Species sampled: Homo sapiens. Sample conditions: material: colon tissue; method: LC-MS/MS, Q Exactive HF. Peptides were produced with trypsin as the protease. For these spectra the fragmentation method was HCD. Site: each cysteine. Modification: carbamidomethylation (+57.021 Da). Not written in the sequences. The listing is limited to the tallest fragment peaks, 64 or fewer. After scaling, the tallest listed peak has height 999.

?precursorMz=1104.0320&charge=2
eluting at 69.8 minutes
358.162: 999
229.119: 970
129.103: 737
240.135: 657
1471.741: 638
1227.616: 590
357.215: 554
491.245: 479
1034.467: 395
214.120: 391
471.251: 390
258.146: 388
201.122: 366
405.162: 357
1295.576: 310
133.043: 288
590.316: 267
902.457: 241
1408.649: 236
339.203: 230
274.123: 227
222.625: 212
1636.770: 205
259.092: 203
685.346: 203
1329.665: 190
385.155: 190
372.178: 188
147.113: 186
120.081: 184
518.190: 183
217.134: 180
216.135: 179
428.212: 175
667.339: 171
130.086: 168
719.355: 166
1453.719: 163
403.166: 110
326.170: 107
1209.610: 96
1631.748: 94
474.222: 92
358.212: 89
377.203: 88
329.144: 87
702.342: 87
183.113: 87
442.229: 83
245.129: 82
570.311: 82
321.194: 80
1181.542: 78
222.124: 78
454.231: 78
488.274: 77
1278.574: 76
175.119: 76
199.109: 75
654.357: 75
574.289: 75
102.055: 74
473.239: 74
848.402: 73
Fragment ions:
a1 102.055
F immonium 120.081
y1-H2O 129.103
y1-NH3 130.086
y1 147.113
b2-H2O 240.135
b2 258.146
internal-NVD 329.144
b3-H2O 339.203
b3 357.215
internal-EEV 358.162
y3 377.203
internal-VNVD 428.212
internal-NVDI 442.229
b4-NH3 454.231
b4 471.251
y4-H2O 473.239
y4-NH3 474.222
y4 491.245
y5 590.316
b6-H2O 667.339
b6 685.346
y6-NH3 702.342
y6 719.355
y7 848.402
y9 1034.467
y10 1181.542
y11 1295.576
y12 1408.649
y14 1636.770
Sequences that fit:
- EKVNVDIINFGEEEVNTEK via the M+1 peak (probable, 90%)
Theoretical neutral mass: 2205.0801 Da
Bonds covered: 15 of 18
Observed mass: 2206.049 Da (M+1 peak)
Residues the ladder does not order: E1-K2, G11-E12, T17-E18